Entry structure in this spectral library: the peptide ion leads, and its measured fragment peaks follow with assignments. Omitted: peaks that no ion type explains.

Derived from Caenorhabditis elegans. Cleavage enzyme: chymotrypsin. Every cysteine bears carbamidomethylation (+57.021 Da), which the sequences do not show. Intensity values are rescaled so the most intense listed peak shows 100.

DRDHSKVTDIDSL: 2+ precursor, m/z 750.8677
pic 1054.492 / 100.0 (b9+); pic 838.417 / 50.9 (b7+); pic 1282.603 / 41.8 (b11+); pic 739.349 / 39.1 (b6+); pic 1036.482 / 38.9 (b9-H2O+);
pic 820.406 / 38.7 (b7-H2O+); pic 939.465 / 35.0 (b8+); pic 1139.581 / 31.0 (a10+); pic 921.455 / 30.3 (b8-H2O+); pic 1167.577 / 28.7 (b10+);
pic 387.162 / 25.0 (b3+); pic 524.222 / 24.5 (b4+); pic 611.255 / 23.7 (b5+); pic 810.422 / 22.5 (a7+); pic 201.123 / 19.8 (y2-H2O+);
pic 370.178 / 18.7 (b6++); pic 316.150 / 16.6 (y3-H2O+); pic 219.133 / 13.8 (y2+); pic 721.337 / 13.5 (b6-H2O+); pic 217.082 / 12.8 (internal TD);
pic 229.118 / 12.7 (internal DI); pic 1369.636 / 12.3 (b12+); pic 1149.567 / 11.6 (b10-H2O+); pic 741.863 / 9.8 (parent-H2O++); pic 203.066 / 9.3 (internal DS);
pic 1264.592 / 9.2 (b11-H2O+); pic 583.260 / 9.2 (a5+); pic 445.193 / 7.9 (internal TDID); pic 216.134 / 6.8 (internal SK); pic 344.145 / 6.6 (internal DID)
Reliability: 99%